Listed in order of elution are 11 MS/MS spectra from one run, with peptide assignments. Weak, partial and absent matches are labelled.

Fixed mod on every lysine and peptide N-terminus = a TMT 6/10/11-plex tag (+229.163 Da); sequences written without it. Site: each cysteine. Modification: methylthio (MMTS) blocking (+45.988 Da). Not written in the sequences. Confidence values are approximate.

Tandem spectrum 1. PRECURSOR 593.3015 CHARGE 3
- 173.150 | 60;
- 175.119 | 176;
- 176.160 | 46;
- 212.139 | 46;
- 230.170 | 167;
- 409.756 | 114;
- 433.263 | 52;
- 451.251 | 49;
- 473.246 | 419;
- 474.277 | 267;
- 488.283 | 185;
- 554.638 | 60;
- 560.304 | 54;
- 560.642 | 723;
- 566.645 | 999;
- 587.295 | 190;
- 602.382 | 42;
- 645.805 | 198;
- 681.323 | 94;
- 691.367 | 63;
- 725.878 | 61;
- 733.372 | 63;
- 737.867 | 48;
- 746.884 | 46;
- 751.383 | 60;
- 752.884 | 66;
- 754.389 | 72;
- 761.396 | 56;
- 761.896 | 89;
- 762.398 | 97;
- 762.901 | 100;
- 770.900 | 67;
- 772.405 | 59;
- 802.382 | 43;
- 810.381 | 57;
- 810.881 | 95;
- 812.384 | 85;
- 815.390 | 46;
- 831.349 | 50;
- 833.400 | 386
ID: S[+79.9663]YVGDEAQSKR 0.80; alternatively SY[+79.9663]VGDEAQSKR 0.20
The site of the modification is ambiguous.
Peak annotations under the best match: 175.12 [y1] | 230.17 [cleaved tag] | 409.76 [y5++] | 474.28 [y6++] | 560.30 [y8++] | 560.64 [prec-H3PO4+++] | 587.30 [prec-H2O+++] | 602.38 [y3-NH3] | 691.37 [y10++] | 733.37 [b5-H3PO4] | 831.35 [b5]

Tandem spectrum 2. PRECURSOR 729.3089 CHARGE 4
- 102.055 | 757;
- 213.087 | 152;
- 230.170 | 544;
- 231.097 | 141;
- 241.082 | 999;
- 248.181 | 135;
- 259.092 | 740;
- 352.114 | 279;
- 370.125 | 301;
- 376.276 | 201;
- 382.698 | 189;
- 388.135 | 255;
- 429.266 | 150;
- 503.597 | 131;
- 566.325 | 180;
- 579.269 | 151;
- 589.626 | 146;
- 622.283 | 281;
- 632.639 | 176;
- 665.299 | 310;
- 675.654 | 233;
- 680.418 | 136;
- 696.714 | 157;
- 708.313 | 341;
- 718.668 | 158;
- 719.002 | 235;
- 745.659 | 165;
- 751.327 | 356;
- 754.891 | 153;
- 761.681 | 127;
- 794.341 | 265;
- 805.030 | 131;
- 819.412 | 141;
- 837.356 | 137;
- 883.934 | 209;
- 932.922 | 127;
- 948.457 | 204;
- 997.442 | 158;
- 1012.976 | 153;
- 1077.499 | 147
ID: QAHS[+79.9663]EEEKEEEEEEEEEQE 0.99
Elemental formula: C109[13C]8H179N26[15N]2O56P; Cleavage: one end was not made by the enzyme
Peak annotations: 102.06 [Imm-E] | 230.17 [cleaved tag] | 259.09 [y2-NH3] | 382.70 [b5-H3PO4++] | 388.14 [y3-NH3] | 429.27 [b2] | 566.33 [b3] | 579.27 [b10+++] | 622.28 [b11+++] | 665.30 [b12+++] | 708.31 [b13+++] | 751.33 [b14+++] | 754.89 [b9-H3PO4++] | 794.34 [b15+++] | 819.41 [b10-H3PO4++] | 837.36 [b16+++] | 883.93 [b11-H3PO4++] | 932.92 [b11++] | 948.46 [b12-H3PO4++] | 997.44 [b12++] | 1012.98 [b13-H3PO4++] | 1077.50 [b14-H3PO4++]

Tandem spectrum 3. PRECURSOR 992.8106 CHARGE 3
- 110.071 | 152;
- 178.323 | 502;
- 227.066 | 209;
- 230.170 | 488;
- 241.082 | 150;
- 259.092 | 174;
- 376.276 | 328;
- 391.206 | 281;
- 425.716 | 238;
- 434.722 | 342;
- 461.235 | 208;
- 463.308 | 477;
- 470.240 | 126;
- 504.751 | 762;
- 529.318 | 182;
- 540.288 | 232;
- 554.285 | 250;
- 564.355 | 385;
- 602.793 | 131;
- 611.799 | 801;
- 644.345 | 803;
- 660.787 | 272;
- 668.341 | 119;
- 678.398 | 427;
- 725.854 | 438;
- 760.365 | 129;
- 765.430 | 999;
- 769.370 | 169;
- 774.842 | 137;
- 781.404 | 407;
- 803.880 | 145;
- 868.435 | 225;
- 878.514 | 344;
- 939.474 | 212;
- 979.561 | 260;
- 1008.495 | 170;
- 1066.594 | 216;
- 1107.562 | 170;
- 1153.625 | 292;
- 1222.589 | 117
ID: GLQ[+0.9840]DHS[+79.9663]ASVDLDSSTSSTLSNTSK 0.90
Elemental formula: C113[13C]8H201N30[15N]2O52P
Peak annotations: 110.07 [Imm-H] | 230.17 [cleaved tag] | 376.28 [y1] | 391.21 [b5++] | 425.72 [b6-H3PO4++] | 461.24 [b7-H3PO4++] | 463.31 [y2] | 504.75 [b8-H3PO4++] | 529.32 [b3] | 554.29 [b9-H3PO4++] | 564.36 [y3] | 611.80 [b10-H3PO4++] | 644.35 [b4] | 660.79 [b10++] | 668.34 [b11-H3PO4++] | 678.40 [y4] | 725.85 [b12-H3PO4++] | 765.43 [y5] | 769.37 [b13-H3PO4++] | 774.84 [b12++] | 781.40 [b5] | 878.51 [y6] | 979.56 [y7] | 1008.50 [b8-H3PO4] | 1066.59 [y8] | 1107.56 [b9-H3PO4] | 1153.63 [y9] | 1222.59 [b10-H3PO4]

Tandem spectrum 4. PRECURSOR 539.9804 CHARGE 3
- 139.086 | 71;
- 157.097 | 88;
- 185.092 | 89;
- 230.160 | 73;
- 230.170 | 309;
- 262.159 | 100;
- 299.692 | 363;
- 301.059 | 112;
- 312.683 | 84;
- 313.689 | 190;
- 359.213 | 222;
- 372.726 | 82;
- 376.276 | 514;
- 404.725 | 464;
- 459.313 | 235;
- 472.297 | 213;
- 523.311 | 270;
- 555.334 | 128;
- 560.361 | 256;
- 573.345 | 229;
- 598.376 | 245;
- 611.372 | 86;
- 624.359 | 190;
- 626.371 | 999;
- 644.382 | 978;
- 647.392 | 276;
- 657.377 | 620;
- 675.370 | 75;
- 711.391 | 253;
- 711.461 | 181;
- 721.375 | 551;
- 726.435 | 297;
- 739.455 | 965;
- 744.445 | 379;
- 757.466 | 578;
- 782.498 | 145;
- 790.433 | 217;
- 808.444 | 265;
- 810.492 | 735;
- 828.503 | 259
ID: no peptide assigned

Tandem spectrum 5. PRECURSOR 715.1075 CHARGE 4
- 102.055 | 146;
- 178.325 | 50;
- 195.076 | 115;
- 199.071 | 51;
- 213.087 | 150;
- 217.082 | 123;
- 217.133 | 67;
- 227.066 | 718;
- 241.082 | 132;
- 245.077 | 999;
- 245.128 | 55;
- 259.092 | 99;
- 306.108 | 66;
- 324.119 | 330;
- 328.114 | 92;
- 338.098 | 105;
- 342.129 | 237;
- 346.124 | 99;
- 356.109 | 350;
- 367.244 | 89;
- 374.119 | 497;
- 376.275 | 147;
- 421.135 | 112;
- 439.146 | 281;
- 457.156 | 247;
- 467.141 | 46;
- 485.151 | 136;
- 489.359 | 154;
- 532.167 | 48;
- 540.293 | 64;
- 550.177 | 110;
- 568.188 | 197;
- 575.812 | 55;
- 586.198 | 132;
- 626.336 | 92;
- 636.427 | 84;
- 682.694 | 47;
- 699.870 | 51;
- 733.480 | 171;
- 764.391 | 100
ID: EKDTM[+15.9949]ATFECETSEPFIK isolated at M+2 0.90
Elemental formula: C116[13C]12H202N23[15N]3O40S3
Peak annotations: 102.06 [Imm-E] | 367.24 [y4++] | 376.28 [y1] | 489.36 [y2] | 540.29 [b5++] | 575.81 [b6++] | 626.34 [b7++] | 636.43 [y3] | 699.87 [b8++] | 733.48 [y4] | 764.39 [b9++]

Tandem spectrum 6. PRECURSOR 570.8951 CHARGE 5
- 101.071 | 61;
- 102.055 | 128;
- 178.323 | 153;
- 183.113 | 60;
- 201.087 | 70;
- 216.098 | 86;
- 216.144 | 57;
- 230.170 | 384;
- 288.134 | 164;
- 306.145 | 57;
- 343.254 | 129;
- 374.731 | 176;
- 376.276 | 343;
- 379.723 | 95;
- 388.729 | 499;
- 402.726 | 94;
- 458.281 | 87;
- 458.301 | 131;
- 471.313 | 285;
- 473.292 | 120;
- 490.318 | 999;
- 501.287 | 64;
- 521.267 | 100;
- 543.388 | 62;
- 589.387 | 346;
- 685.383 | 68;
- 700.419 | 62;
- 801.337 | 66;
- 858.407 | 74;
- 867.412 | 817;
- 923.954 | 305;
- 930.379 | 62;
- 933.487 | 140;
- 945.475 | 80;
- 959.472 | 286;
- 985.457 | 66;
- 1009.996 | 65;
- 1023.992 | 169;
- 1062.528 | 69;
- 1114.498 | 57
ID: VQHELD[-18.0106]EAEERADIAESQVNK 0.15; alternatively VQHE[-18.0106]LDEAEERADIAESQVNK 0.10; alternatively VQHELDE[-18.0106]AEERADIAESQVNK 0.10
The site of the modification is ambiguous.
Peak annotations under the best match: 101.07 [Imm-Q] | 102.06 [Imm-E] | 201.09 [int. EA] | 216.10 [int. SQ] | 230.17 [cleaved tag] | 376.28 [y1] | 473.29 [y2-NH3] | 490.32 [y2] | 589.39 [y3] | 700.42 [y4-NH3] | 858.41 [b13-H2O++] | 867.41 [b13++] | 923.95 [b14++] | 933.49 [b6] | 959.47 [b15++] | 1023.99 [b16++] | 1062.53 [b7]

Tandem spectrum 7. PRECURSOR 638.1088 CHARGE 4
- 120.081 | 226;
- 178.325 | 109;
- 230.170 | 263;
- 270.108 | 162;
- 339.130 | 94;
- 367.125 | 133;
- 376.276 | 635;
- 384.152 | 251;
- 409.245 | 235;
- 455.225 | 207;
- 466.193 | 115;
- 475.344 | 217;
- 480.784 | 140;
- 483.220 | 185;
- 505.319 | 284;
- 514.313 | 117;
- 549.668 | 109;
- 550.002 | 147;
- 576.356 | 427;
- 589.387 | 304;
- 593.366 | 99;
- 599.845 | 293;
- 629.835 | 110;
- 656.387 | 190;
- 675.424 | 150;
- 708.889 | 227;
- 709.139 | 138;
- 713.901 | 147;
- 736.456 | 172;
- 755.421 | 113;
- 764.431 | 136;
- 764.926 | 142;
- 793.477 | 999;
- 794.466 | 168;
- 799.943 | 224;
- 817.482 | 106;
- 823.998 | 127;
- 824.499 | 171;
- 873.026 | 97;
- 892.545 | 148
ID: KDDPIGNLN[+0.9840]TAFEVAEK 0.98
Elemental formula: C105[13C]12H188N23[15N]3O36
Peak annotations: 120.08 [Imm-F] | 230.17 [cleaved tag] | 376.28 [y1] | 409.25 [b3++] | 505.32 [y2] | 514.31 [b5++] | 576.36 [y3] | 599.85 [b7++] | 656.39 [b8++] | 675.42 [y4] | 713.90 [b9++] | 755.42 [b10-H2O++] | 764.43 [b10++] | 764.93 [b10++ 13C] | 799.94 [b11++] | 817.48 [b3]

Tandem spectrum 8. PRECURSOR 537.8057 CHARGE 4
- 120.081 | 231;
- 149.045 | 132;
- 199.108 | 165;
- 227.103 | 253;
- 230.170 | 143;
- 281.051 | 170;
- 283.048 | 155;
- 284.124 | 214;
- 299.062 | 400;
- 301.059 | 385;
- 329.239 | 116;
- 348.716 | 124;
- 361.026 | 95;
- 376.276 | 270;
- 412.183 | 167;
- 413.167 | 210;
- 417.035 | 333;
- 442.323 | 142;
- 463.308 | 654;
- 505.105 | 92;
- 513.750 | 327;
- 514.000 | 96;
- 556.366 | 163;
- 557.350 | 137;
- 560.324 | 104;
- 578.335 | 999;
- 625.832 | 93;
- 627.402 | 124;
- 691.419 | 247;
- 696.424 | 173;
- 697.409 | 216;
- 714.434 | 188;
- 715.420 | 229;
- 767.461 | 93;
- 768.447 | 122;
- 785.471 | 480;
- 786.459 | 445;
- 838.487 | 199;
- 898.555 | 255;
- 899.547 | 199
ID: VLNASAIPEGQFIDSK isolated at M+1 0.50; alternatively VLNASAIPEGQ[+0.9840]FIDSK 0.40
Deamidation and a 13C precursor both add about 1 Da.
Peak annotations under the best match: 120.08 [Imm-F] | 199.11 [int. PE-CO] | 227.10 [int. PE] | 230.17 [cleaved tag] | 284.12 [int. PEG] | 329.24 [b1] | 376.28 [y1] | 412.18 [int. PEGQ] | 442.32 [b2] | 463.31 [y2] | 556.37 [b3] | 560.32 [y3-H2O] | 578.34 [y3] | 627.40 [b4] | 691.42 [y4] | 696.42 [b5-H2O] | 697.41 [b5-NH3] | 714.43 [b5] | 767.46 [b6-H2O] | 768.45 [b6-NH3] | 785.47 [b6] | 838.49 [y5] | 898.56 [b7]

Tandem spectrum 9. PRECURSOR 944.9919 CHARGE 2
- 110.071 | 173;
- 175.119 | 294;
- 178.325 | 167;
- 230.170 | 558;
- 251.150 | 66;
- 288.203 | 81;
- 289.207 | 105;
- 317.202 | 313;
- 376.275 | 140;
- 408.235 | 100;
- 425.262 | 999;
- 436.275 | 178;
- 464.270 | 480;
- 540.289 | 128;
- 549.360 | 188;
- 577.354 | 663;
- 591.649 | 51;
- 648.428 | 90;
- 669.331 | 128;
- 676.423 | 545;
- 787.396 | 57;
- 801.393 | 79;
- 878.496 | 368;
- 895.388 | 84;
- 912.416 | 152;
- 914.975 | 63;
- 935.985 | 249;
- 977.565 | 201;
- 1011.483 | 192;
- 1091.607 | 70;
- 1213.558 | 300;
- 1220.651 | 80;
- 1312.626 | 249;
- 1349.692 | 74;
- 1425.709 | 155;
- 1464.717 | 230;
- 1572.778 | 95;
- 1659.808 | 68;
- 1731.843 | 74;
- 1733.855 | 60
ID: SFLVW[+15.9949]VNEEDHLR 0.90
Elemental formula: C83[13C]4H130N21[15N]O25
Peak annotations: 110.07 [Imm-H] | 175.12 [y1] | 230.17 [cleaved tag] | 251.15 [int. HL] | 288.20 [y2] | 289.21 [a1] | 317.20 [b1] | 408.24 [y3-NH3] | 425.26 [y3] | 436.28 [a2] | 464.27 [b2] | 540.29 [y4] | 549.36 [a3] | 577.35 [b3] | 648.43 [a4] | 669.33 [y5] | 676.42 [b4] | 801.39 [b11++] | 878.50 [b5] | 895.39 [y7-NH3] | 912.42 [y7] | 935.99 [prec-H2O++] | 977.57 [b6] | 1011.48 [y8] | 1091.61 [b7] | 1213.56 [y9] | 1220.65 [b8] | 1312.63 [y10] | 1349.69 [b9] | 1425.71 [y11] | 1464.72 [b10] | 1572.78 [y12]

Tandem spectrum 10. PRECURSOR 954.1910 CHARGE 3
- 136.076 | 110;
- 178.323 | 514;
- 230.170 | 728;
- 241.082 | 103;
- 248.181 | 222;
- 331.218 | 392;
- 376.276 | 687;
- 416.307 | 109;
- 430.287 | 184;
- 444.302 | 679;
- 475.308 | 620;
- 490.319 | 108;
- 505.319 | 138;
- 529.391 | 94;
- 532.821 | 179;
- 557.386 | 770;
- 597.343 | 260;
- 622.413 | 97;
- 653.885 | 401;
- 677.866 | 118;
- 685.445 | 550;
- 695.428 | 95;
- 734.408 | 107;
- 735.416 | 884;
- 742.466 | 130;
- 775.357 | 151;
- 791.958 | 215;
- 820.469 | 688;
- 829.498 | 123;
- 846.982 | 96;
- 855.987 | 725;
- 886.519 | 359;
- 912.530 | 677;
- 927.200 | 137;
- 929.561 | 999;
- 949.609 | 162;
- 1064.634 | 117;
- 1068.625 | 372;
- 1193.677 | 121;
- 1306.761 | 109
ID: TLLQGSGCLAGIYLEDSKEK isolated at M+2 0.99
Elemental formula: C117[13C]12H215N26[15N]3O38S2
Peak annotations: 136.08 [Imm-Y] | 230.17 [cleaved tag] | 331.22 [b1] | 376.28 [y1] | 416.31 [a2] | 444.30 [b2] | 475.31 [y4++] | 505.32 [y2] | 529.39 [a3] | 532.82 [y5++] | 557.39 [b3] | 597.34 [y6++] | 653.89 [y7++] | 685.45 [b4] | 735.42 [y8++] | 742.47 [b5] | 791.96 [y9++] | 820.47 [y10++] | 829.50 [b6] | 846.98 [y11-H2O++] | 855.99 [y11++] | 886.52 [b7] | 912.53 [y12++] | 949.61 [y4] | 1064.63 [y5] | 1193.68 [y6] | 1306.76 [y7]

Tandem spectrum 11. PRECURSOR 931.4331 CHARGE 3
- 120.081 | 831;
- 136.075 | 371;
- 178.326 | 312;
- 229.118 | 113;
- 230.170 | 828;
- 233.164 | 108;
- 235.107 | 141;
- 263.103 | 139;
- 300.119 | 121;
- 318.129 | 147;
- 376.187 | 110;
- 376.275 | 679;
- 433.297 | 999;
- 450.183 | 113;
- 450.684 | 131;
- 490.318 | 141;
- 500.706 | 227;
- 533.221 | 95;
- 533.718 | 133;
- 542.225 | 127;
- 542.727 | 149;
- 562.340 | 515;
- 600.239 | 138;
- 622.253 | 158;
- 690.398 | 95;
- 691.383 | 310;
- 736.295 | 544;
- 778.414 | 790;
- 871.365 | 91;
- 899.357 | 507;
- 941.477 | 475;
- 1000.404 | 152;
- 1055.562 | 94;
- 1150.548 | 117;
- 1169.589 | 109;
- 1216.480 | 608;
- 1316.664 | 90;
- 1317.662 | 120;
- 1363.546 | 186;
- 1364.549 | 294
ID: CNENYTTDFIFN[+0.9840]LYSEEGK 0.90
Elemental formula: C118[13C]8H184N24[15N]2O41S2
Peak annotations: 120.08 [Imm-F] | 136.08 [Imm-Y] | 229.12 [int. N[+0.9840]L] | 230.17 [cleaved tag] | 235.11 [int. DF-CO] | 263.10 [int. DF] | 300.12 [int. TTD-H2O] | 318.13 [int. TTD] | 376.19 [int. DFI] | 376.28 [y1] | 433.30 [y2] | 562.34 [y3] | 622.25 [b3] | 691.38 [y4] | 736.30 [b4] | 778.41 [y5] | 871.37 [a5] | 899.36 [b5] | 941.48 [y6] | 1000.40 [b6] | 1150.55 [y17++] | 1169.59 [y8] | 1216.48 [b8] | 1316.66 [y9] | 1317.66 [y9 13C] | 1363.55 [b9] | 1364.55 [b9 13C]

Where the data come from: Source species: Mus musculus. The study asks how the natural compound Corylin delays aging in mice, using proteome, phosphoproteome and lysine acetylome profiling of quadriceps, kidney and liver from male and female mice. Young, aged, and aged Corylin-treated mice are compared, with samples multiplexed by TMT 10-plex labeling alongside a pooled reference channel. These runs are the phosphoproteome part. Peptides were generated by digestion with trypsin. Instrument = Orbitrap Fusion Lumos.